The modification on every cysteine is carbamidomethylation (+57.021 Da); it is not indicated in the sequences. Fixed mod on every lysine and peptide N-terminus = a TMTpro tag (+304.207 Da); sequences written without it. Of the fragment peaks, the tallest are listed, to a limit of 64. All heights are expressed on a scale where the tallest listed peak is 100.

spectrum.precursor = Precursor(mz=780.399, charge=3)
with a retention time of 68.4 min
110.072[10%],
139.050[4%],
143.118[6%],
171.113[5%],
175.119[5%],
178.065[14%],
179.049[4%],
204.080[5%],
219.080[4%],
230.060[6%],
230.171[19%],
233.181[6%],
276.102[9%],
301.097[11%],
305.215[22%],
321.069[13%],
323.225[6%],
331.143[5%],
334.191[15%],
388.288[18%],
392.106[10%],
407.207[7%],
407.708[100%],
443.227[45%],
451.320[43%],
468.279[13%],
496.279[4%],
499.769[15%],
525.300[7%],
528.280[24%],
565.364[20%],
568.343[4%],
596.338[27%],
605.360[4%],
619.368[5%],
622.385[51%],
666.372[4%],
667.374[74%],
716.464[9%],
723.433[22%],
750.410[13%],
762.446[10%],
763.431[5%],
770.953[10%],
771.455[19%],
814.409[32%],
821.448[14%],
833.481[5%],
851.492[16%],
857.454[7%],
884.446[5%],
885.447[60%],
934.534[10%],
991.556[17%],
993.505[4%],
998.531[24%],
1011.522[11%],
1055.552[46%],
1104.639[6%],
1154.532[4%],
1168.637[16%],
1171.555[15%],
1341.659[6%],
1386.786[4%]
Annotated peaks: 451.320 is y1 +K; 565.364 is y2 +N; 622.385 is y3 +G; 723.433 is y4 +T; 851.492 is y6 +AG; 1011.522 is y7 +C; 1171.555 is y8 +C; 1341.659 is y10 +GI; 468.279 is b1 +Y; 525.300 is b2 +G; 596.338 is b3 +A; 667.374 is b4 +A; 814.409 is b5 +M(+15.99); 885.447 is b6 +A; 998.531 is b7 +L; 1055.552 is b8 +G; 1168.637 is b9 +I; 605.360 is y3-NH3; 762.446 is y5-H2O; 763.431 is y5-NH3; 833.481 is y6-H2O; 993.505 is y7-H2O; 1154.532 is y8-NH3; 750.410 is b5-CH4SO; 821.448 is b6-CH4SO; 934.534 is b7-CH4SO; 991.556 is b8-CH4SO; 1104.639 is b9-CH4SO; 568.343 is a3; 857.454 is a6; 143.118 is int(LG-CO); 171.113 is int(LG); 219.080 is int(AM(+15.99)); 321.069 is int(CC); 331.143 is int(GIC); 392.106 is int(CCA); 305.215 is intact tag
Putative peptide: YGAAM(+15.99)ALGICCAGTGNK (confidence 99%)
Modified residues: oxidation on M5
Formula: C86[13C]14H165N23[15N]4O30S3
Monoisotopic mass: 2338.1729 Da
Intensity explained: 63%
Backbone bonds with an ion: 15 of 16
Protein: 26S proteasome non-ATPase regulatory subunit 1 (PSMD1, Q99460)
Species: Homo sapiens
Observed mass: 2338.175 Da

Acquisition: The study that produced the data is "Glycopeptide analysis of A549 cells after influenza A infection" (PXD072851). Experimental condition: organism: Homo sapiens; influenza A virus; strain: A549; material: cells; fraction: F14. The protein sample was treated with trypsin for digestion. MS/MS fragmentation: HCD.